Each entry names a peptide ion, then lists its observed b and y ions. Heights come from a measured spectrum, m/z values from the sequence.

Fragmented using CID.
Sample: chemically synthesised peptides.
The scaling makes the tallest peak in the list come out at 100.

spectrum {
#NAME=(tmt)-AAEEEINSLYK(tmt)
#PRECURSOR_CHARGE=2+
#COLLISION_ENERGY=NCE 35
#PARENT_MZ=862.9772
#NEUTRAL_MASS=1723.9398
m/z        RA         Annotation
301.207    18         b1
372.244    16         b2
376.276    50         y1
501.287    53         b3
539.339    75         y2
630.330    48         b4
652.423    30         y3
739.455    40         y4
759.372    100        b5
853.498    62         y5
872.456    29         b6
966.582    51         y6
986.499    35         b7
1073.531   38         b8
1095.625   45         y7
1186.615   29         b9
1224.667   39         y8
1349.679   33         b10
1353.710   31         y9
1424.747   30         y10
}

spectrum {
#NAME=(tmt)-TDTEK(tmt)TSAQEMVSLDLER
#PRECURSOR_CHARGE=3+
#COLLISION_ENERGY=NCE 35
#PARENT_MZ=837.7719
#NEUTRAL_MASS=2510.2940
m/z        RA         Annotation
304.162    1          y2
331.218    4          b1
366.698    1          y6^2
416.232    2          y7^2
417.246    38         y3
446.245    31         b2
481.752    2          y8^2
517.300    12         b5^2
532.273    7          y4
546.274    5          y9^2
547.292    8          b3
567.824    11         b6^2
610.303    3          y10^2
611.340    21         b7^2
645.357    7          y5
646.859    14         b8^2
676.335    15         b4
689.338    4          y12^2
710.888    40         b9^2
732.389    25         y6
775.409    91         b10^2
831.457    3          y7
840.929    27         b11^2
890.464    46         b12^2
918.490    26         y14^2
933.980    14         b13^2
962.498    26         y8
983.012    8          y15^2
990.522    7          b14^2
1033.593   76         b5
1048.035   100        b15^2
1091.049   10         y17^2
1091.540   22         y9
1104.577   10         b16^2
1134.641   4          b6
1169.098   23         b17^2
1219.599   8          y10
1221.673   3          b7
1290.636   8          y11
1292.710   4          b8
1377.668   6          y12
1420.768   2          b9
1478.716   5          y13
1549.811   1          b10
}

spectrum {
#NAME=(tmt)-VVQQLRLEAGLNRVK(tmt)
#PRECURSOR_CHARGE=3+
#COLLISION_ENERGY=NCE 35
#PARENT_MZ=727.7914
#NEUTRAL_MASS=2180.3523
m/z        RA         Annotation
329.239    28         b1
376.276    55         y1
428.307    21         b2
429.790    7          y5^2
458.301    7          y6^2
475.344    34         y2
477.308    31         b6^2
493.819    100        y7^2
533.850    3          b7^2
556.366    21         b3
558.340    7          y8^2
598.372    59         b8^2
614.882    17         y9^2
631.445    10         y3
633.890    10         b9^2
662.401    17         b10^2
684.424    48         b4
692.933    10         y10^2
718.943    28         b11^2
745.488    7          y4
749.475    7          y11^2
775.964    14         b12^2
797.508    24         b5
813.504    10         y12^2
854.015    31         b13^2
858.572    3          y5
877.534    24         y13^2
903.549    31         b14^2
915.594    14         y6
927.068    55         y14^2
953.609    10         b6
986.631    38         y7
1115.673   7          y8
1195.736   38         b8
1228.757   14         y9
}

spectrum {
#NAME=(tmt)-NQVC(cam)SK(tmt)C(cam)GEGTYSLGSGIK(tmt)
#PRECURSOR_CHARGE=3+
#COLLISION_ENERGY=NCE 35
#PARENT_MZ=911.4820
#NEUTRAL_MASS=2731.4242
m/z        RA         Annotation
317.210    1          y4^2
344.213    8          b1
345.721    1          y5^2
376.276    43         y1
402.263    1          y6^2
445.779    1          y7^2
472.272    15         b2
489.360    8          y2
527.311    1          y8^2
546.381    17         y3
571.340    18         b3
577.835    2          y9^2
588.334    13         b6^2
606.345    1          y10^2
633.413    21         y4
668.349    18         b7^2
670.867    2          y11^2
690.435    67         y5
696.860    12         b8^2
731.371    18         b4
761.381    80         b9^2
779.393    3          y13^2
789.892    13         b10^2
803.519    21         y6
818.403    34         b5
840.416    47         b11^2
890.551    100        y7
921.948    21         b12^2
958.022    17         y14^2
965.464    48         b13^2
1001.538   17         y15^2
1022.006   29         b14^2
1050.516   28         b15^2
1053.614   22         y8
1081.553   34         y16^2
1094.032   18         b16^2
1122.543   21         b17^2
1131.087   29         y17^2
1154.662   8          y9
1175.661   3          b6
1179.085   27         b18^2
1195.116   9          y18^2
1211.683   35         y10
1335.691   3          b7
1340.726   3          y11
1397.747   8          y12
1521.755   4          b9
1557.778   3          y13
}

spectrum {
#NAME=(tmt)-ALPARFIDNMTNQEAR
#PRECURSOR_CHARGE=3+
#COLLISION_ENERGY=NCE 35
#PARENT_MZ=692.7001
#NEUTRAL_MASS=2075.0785
m/z        RA         Annotation
246.156    10         y2
301.207    5          b1
369.745    6          b5^2
414.291    9          b2
443.279    2          b6^2
499.821    4          b7^2
503.257    1          y4
557.335    100        b8^2
582.381    3          b4
614.356    8          b9^2
617.300    4          y5
679.876    3          b10^2
718.348    7          y6
730.400    5          b11^2
738.482    2          b5
787.422    7          b12^2
831.904    9          y14^2
849.388    4          y7
851.451    13         b13^2
885.551    1          b6
888.446    5          y15^2
915.972    41         b14^2
951.491    10         b15^2
963.431    41         y8
998.635    1          b7
1078.458   5          y9
1113.662   2          b8
1191.542   1          y10
1338.611   2          y11
}